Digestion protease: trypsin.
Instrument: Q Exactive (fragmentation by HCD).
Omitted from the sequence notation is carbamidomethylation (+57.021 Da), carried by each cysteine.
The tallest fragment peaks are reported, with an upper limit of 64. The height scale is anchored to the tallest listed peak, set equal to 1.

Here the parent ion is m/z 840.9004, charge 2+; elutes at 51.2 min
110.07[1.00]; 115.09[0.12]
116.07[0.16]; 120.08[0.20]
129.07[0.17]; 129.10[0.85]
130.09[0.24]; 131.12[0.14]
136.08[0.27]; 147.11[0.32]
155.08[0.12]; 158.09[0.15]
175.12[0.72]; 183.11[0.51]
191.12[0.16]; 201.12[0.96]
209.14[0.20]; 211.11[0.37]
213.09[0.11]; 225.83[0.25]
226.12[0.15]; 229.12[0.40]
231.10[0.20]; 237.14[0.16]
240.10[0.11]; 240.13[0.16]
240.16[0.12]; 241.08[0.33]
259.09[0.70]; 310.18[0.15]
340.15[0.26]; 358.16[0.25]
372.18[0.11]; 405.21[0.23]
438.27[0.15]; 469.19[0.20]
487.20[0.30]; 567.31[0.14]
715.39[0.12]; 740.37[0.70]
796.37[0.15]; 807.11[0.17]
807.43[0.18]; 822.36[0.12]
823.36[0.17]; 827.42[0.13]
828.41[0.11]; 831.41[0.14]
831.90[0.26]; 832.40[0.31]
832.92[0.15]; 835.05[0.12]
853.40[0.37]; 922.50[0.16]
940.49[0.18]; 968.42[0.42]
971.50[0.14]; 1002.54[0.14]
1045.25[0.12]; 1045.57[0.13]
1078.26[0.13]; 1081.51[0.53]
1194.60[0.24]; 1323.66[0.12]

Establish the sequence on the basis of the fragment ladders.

The precursor has m/z 840.9004 and charge 2+, which gives a neutral mass of 1679.786 Da.

y ladder, read from the C-terminal end, beginning with water plus a proton (19.018):
y1 147.11: +128.09 = K
y2 310.18: +163.07 = Y
y3 438.27: +128.09 = K
y4 567.31: +129.04 = E
y6 796.37: +229.06 = possibly D + N (order not shown)
y7 853.40: +57.03 = G
y8 968.42: +115.02 = D
y9 1081.51: +113.09 = L/I
y10 1194.60: +113.09 = L/I
y11 1323.66: +129.06 = E
Step from the final y ion to the whole peptide (MH+): 357.13 = a gap (residues unknown)

In the b series, reading runs from the N-terminus and begins at a proton (1.007):
b2 229.12: +228.11 = possibly D + L/I, or E + V, or M + P (order not shown)
b3 358.16: +129.04 = E
b4 487.20: +129.04 = E
b(n) 828.41: +341.21 = a gap (residues unknown)

Sequence with mass gaps: <228.11>EELLDG<229.06>EKYK. L stands for leucine or isoleucine, which have the same mass.

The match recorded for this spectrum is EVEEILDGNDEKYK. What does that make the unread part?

The gap of 228.11 is EV, calculated 228.111.
The gap of 229.06 is ND, calculated 229.070.
Its calculated mass is 1679.789 Da, and the precursor gives 1679.786.

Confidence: 99%
Peak labels: 201.12 a2 | 129.10 y1-H2O | 1081.51 y9 | 968.42 y8 | 229.12 b2 | 853.40 y7 | 211.11 b2-H2O | 147.11 y1 | 832.40 precursor-NH3^2 | 487.20 b4 | 136.08 imm Y | 831.90 precursor-H2O^2 | 340.15 b3-H2O | 358.16 b3 | 130.09 y1-NH3 | 1194.60 y10 | 469.19 b4-H2O | 438.27 y3 | 796.37 y6 | 310.18 y2 | 567.31 y4 | 1323.66 y11 | 372.18 internal EEI | 828.41 b7